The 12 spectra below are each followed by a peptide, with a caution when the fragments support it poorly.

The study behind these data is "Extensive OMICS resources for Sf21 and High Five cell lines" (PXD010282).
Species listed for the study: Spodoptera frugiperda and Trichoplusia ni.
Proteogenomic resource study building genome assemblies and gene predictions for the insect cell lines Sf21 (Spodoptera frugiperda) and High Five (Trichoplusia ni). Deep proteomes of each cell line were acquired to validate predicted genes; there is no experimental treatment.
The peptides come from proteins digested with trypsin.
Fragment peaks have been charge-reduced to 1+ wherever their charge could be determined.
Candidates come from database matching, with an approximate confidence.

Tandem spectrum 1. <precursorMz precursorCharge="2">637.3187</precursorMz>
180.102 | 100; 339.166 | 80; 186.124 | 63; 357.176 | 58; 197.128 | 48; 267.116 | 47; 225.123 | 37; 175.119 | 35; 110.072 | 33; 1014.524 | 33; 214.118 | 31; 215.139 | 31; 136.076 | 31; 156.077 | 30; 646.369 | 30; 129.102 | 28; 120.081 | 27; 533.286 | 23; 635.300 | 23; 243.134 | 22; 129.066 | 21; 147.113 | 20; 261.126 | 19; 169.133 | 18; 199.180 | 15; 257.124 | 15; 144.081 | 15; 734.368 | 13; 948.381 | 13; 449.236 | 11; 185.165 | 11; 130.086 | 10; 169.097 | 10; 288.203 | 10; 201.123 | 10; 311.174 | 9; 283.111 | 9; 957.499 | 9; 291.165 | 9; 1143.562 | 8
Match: unassigned

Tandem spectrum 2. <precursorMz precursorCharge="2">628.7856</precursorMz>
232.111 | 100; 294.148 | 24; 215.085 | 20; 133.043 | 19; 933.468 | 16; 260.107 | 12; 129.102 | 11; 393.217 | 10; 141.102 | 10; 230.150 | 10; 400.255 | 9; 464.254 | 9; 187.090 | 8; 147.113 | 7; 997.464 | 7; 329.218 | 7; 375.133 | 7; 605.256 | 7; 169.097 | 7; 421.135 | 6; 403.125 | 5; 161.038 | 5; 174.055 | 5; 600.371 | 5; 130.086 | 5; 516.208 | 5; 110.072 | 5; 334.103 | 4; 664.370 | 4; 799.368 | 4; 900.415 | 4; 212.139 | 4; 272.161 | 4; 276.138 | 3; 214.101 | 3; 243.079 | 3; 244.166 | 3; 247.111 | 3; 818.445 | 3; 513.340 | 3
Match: C[Carbamidomethyl]VPTTSYGM[Oxidation]PK (prob. 85%); alternatively something else (prob. 15%)
Mods: carbamidomethylation on C1 and oxidation on M9 | Share of listed intensity explained: 49% | Cleavages seen: 5 of 10 | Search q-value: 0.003 | From protein: SFRICE_018496 (SFRICE_018496, A0A2H1V1V4) | Stretches of unproven order: C1-V2, T5-M9
Peak assignments: a2 at 232.111, a1 at 133.043, y9-64 at 933.468, b2 at 260.107, y1-18 at 129.102, y1 at 147.113, y9 at 997.464, y1-17 at 130.086, y7 at 799.368, y8 at 900.415, y2 at 244.166

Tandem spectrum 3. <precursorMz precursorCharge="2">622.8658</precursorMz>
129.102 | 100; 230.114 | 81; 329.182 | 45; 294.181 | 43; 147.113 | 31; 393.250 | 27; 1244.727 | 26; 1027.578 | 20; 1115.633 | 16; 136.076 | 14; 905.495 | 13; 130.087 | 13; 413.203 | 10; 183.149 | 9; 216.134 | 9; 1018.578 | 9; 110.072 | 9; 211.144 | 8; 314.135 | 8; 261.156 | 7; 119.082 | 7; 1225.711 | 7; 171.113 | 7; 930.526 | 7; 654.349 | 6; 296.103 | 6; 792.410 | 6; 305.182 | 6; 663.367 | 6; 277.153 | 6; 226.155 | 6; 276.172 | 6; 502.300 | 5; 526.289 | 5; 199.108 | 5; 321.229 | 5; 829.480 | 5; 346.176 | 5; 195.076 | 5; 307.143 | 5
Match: no reliable match

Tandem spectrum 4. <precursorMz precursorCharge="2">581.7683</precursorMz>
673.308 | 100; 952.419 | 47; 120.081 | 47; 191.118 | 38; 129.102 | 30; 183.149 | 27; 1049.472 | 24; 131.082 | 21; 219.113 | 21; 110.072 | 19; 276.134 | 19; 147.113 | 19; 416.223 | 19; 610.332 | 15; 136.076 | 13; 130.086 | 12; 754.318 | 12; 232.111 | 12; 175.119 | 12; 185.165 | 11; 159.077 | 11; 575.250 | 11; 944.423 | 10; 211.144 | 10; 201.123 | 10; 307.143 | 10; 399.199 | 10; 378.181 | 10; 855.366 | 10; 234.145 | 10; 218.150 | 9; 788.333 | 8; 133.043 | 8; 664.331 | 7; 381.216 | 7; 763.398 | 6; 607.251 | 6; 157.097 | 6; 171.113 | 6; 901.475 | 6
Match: AFGVDPC[Carbamidomethyl]PGSR (prob. 90%)
Mods: carbamidomethylation on C7 | Share of listed intensity explained: 47% | Cleavages seen: 6 of 10 | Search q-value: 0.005 | Stretches of unproven order: A1-F2, P6-C7, P8-S10
Peak assignments: y6 at 673.308, immonium F at 120.081, a2 at 191.118, internal-GV-28 at 129.102, b2 at 219.113, b3 at 276.134, y4 at 416.223, y1 at 175.119, y9 at 944.423, y4-17 at 399.199, y7 at 788.333, immonium C(cam) at 133.043, internal-GV at 157.097

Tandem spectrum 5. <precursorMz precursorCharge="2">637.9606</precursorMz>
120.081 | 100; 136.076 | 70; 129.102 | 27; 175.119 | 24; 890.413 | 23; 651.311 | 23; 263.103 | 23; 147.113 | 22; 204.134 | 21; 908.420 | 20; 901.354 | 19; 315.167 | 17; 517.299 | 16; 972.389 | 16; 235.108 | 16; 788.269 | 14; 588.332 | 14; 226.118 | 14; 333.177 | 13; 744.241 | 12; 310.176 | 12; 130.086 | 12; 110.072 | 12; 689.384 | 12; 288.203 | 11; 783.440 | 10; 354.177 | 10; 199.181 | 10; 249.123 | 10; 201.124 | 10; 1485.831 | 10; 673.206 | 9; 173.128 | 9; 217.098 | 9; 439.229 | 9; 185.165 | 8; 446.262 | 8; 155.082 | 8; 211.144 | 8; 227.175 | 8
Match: unassigned

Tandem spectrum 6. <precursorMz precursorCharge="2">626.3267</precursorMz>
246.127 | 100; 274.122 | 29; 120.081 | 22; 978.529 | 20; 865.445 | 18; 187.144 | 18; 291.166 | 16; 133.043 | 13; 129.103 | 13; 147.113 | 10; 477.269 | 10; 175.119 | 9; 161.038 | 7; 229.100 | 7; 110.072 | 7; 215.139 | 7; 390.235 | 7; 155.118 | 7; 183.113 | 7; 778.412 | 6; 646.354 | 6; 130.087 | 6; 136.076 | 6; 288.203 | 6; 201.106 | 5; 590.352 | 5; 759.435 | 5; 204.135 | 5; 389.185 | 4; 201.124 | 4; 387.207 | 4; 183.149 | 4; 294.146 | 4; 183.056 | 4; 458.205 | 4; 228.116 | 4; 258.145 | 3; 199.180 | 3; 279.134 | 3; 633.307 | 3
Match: no reliable match

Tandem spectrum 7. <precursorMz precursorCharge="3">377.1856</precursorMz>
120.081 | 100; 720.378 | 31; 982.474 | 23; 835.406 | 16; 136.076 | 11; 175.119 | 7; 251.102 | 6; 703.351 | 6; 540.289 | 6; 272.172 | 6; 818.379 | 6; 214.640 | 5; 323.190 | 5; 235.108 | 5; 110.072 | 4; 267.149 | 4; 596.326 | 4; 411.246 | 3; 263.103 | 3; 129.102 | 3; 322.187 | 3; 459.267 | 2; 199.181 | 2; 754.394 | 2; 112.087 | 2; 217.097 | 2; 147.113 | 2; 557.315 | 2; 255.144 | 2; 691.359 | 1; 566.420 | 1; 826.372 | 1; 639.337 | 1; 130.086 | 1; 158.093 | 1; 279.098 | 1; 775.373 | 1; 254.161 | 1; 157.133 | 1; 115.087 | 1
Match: unknown

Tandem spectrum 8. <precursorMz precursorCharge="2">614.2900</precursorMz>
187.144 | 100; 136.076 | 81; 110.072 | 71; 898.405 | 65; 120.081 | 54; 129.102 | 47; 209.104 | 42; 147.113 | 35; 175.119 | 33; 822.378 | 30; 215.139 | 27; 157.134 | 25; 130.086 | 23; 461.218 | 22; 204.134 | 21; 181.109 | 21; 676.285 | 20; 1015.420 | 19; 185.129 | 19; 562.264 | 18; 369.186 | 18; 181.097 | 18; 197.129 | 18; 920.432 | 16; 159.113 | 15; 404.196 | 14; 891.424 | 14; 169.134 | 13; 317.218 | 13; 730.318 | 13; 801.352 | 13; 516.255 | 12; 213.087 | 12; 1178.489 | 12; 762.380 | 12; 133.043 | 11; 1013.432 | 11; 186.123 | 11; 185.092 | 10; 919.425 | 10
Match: no peptide assigned

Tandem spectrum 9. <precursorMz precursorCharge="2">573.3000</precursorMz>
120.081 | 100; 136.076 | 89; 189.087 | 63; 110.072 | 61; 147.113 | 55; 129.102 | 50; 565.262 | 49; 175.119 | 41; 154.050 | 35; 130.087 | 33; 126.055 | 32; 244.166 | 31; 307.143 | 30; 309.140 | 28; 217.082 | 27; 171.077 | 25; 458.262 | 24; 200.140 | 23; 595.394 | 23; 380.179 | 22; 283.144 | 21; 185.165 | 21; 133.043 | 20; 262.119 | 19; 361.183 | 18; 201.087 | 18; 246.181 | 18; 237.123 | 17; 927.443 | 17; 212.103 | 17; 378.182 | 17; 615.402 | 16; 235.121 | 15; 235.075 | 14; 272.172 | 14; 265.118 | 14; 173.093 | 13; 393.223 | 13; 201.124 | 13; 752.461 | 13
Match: not identified

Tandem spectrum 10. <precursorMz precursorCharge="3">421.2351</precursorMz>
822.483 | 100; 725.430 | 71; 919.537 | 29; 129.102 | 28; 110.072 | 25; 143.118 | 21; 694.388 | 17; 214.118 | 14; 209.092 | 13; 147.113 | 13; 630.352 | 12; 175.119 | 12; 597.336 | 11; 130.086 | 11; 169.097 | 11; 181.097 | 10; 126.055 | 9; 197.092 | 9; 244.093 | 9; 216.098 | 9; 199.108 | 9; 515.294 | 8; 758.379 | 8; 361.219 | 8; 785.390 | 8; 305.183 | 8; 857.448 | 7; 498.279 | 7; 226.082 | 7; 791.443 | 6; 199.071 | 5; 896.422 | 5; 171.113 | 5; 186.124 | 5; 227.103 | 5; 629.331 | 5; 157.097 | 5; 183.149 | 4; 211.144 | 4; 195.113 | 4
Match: VNEPPPVRPEK (prob. 95%)
Mods: none | Share of listed intensity explained: 60% | Cleavages seen: 5 of 10 | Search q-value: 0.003 | Stretches of unproven order: V1-N2, P6-E10
Peak assignments: y7 at 822.483, y6 at 725.430, y8 at 919.537, y1-18 at 129.102, b2 at 214.118, internal-EP-18 at 209.092, y1 at 147.113, y1-17 at 130.086, b2-17 at 197.092, internal-NE at 244.093, internal-NE-28 at 216.098, internal-EP-28 at 199.108, internal-NE-18 at 226.082, a2 at 186.124, internal-EP at 227.103, internal-PP at 195.113

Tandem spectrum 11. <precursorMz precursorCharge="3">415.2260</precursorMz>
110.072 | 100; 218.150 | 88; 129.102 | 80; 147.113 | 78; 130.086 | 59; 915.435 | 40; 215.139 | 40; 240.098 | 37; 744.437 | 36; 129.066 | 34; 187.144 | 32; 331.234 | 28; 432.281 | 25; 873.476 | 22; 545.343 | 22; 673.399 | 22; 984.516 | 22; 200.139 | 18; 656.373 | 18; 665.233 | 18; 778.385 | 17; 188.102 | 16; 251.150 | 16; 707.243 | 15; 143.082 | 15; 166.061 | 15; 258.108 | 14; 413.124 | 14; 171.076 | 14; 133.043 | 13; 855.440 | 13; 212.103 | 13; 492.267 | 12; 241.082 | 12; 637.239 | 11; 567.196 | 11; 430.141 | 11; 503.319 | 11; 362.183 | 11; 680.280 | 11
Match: IEQEAQELRK (prob. 98%)
Mods: none | Share of listed intensity explained: 40% | Cleavages seen: 5 of 9 | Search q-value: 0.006 | Stretches of unproven order: I1-Q3, E7-R9
Peak assignments: y1-18 at 129.102, y1 at 147.113, y1-17 at 130.086, a2 at 215.139, y6 at 744.437, y7 at 873.476, y4 at 545.343, y5 at 673.399, y8-17 at 984.516, y3-17^2+ at 200.139, y5-17 at 656.373, y8-18^2+ at 492.267

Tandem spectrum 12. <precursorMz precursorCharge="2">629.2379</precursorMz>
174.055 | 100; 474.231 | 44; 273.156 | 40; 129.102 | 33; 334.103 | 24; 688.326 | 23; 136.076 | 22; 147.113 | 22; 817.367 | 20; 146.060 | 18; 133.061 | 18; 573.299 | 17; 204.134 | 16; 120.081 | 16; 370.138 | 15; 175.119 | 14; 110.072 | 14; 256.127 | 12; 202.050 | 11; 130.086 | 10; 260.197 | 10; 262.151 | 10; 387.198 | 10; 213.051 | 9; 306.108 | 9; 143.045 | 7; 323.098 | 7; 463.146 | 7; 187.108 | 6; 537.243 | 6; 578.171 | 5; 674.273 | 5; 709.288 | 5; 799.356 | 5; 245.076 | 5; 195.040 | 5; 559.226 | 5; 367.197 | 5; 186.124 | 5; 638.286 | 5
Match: unassigned